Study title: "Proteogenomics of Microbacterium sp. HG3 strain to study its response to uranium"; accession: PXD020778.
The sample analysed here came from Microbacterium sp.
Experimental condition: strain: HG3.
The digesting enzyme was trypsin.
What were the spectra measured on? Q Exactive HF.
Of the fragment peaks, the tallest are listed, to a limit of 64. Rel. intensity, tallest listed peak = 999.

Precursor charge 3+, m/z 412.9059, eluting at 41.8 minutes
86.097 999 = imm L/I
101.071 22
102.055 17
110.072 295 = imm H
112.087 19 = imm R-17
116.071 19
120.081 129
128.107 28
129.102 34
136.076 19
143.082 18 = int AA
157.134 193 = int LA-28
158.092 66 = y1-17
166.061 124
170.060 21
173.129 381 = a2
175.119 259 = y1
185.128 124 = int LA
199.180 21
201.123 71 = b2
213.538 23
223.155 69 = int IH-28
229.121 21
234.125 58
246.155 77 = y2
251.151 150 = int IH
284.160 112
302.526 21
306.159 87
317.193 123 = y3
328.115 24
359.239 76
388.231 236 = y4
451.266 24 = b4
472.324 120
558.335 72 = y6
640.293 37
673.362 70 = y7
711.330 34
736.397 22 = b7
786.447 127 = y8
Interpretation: TVIHLDGLAAAR
Probability: 0.99
Lower-ranked matches: nothing close
Monoisotopic mass: 1235.6986 Da | Explained intensity: 76% | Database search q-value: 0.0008 | Residues whose order the peaks leave open: T1-V2, I3-H4